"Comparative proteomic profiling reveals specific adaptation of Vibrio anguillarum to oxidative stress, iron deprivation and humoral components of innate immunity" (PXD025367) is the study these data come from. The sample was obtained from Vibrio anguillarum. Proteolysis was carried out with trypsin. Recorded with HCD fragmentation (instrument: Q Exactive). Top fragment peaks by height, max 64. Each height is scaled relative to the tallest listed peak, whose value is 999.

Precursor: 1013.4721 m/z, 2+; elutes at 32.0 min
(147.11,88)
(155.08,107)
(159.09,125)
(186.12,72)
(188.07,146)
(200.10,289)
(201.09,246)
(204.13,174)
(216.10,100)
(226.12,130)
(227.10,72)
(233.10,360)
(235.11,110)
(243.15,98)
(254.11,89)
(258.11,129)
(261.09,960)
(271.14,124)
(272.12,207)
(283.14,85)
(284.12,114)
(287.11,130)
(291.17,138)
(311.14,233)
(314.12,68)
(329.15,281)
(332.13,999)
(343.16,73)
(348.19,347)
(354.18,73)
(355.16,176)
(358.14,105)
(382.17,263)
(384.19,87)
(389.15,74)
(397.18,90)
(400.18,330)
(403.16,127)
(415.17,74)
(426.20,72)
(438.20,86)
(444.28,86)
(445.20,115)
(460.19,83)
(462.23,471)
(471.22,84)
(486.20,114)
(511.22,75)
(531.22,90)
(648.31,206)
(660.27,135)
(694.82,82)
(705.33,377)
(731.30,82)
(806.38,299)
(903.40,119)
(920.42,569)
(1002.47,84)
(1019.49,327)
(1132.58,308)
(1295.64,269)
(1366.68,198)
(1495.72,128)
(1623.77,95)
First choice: MEAAGAEAYLVNTGWNGSGK (confidence 0.99)
Chemical formula: C87H132N24O30S
Calculated monoisotopic mass: 2024.9262 Da
Mass error: +1.7 ppm
Share of listed intensity explained: 75%
Bonds covered: 18 of 19
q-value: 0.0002
Source protein: Phosphoenolpyruvate carboxykinase (ATP) (pckA, A0A191W0T9)
Protein's organism: Vibrio anguillarum
Peak annotations: y1 at 147.11, Imm-W at 159.09, y2-H2O at 186.12, int(AAG) at 200.10, int(EA) at 201.09, y2 at 204.13, int(NT) at 216.10, a2 at 233.10, int(AY) at 235.11, int(EAA-H2O) at 254.11, int(GAE) at 258.11, b2 at 261.09, int(AAGA) at 271.14, int(EAA) at 272.12, y3 at 291.17, b3-H2O at 314.12, int(EAAG) at 329.15, b3 at 332.13, y4 at 348.19, b4 at 403.16, y5-NH3 at 445.20, b5 at 460.19, y5 at 462.23, b6 at 531.22, y6 at 648.31, b7 at 660.27, y7 at 705.33, b8 at 731.30, y8 at 806.38, y9-NH3 at 903.40, y9 at 920.42, y10-NH3 at 1002.47, y10 at 1019.49, y11 at 1132.58, y12 at 1295.64, y13 at 1366.68, y14 at 1495.72, y16 at 1623.77